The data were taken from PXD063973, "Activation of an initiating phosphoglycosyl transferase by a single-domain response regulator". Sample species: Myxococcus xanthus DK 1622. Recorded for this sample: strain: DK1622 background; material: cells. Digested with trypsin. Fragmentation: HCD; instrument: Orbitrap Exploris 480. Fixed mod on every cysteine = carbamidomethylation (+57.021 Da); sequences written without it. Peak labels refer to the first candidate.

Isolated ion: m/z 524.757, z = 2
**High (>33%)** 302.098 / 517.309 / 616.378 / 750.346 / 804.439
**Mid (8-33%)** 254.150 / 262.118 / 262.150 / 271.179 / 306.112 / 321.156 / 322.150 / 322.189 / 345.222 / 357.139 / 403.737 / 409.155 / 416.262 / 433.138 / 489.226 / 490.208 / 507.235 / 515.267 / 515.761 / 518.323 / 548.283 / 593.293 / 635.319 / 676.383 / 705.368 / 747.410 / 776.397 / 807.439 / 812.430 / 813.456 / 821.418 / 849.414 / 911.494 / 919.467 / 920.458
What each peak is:
517.309	y5
616.378	y6
302.098	b3
804.439	y8
416.262	y4
433.138	b4
345.222	y3
Proposed sequence: DEGMVTAIGR (0.99)
Calculated mass: 1047.5019 Da
Cleavages seen: 6 of 9
Source protein: D-lysine 5,6-aminomutase, alpha subunit (kamD, Q1D462)
Residues whose order the peaks leave open: D1-E2, I8-R10